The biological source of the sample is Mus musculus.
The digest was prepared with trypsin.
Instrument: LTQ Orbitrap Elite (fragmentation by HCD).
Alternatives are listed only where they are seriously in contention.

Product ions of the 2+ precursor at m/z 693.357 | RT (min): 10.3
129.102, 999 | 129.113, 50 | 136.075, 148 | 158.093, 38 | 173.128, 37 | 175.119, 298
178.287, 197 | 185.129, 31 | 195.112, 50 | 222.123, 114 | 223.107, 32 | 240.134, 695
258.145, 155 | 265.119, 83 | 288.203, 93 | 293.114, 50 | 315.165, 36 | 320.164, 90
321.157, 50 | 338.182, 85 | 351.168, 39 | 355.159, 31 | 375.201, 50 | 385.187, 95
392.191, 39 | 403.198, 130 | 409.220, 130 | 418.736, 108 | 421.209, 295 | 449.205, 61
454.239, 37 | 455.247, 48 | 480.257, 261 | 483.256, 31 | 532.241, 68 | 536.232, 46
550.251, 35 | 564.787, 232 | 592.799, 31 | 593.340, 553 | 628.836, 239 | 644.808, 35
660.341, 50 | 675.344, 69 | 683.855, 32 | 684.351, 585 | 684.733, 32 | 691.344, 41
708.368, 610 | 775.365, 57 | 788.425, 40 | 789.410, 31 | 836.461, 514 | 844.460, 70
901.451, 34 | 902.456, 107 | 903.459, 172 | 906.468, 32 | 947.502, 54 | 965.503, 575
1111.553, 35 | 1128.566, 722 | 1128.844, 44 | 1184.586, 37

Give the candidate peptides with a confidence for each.
EKYEKDIAAYR (0.99)

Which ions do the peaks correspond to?
1128.566 is y9 | 240.134 is b2-H2O | 708.368 is y6 | 684.351 is precursor-H2O++ | 965.503 is y8 | 593.340 is y5 | 836.461 is y7 | 175.119 is y1 | 421.209 is b3 | 480.257 is y4 | 628.836 is y10++ | 564.787 is y9++ | 258.145 is b2 | 136.075 is Y immonium | 403.198 is b3-H2O | 409.220 is y3 | 418.736 is y7++ | 338.182 is y2 | 265.119 is internal YE-CO | 532.241 is b4-H2O | 775.365 is b6-H2O | 947.502 is y8-H2O | 129.113 is R immonium | 321.157 is y2-NH3 | 293.114 is internal YE | 660.341 is b5-H2O | 536.232 is internal YEKD | 691.344 is y6-NH3 | 392.191 is y3-NH3 | 158.093 is y1-NH3 | 550.251 is b4 | 483.256 is y8++ | 185.129 is internal IA

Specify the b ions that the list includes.
b2, b3 and b4.

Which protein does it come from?
High mobility group protein B1 (Hmgb1, P63158), residues 153 to 163 (other genes whose proteins hold it: 1).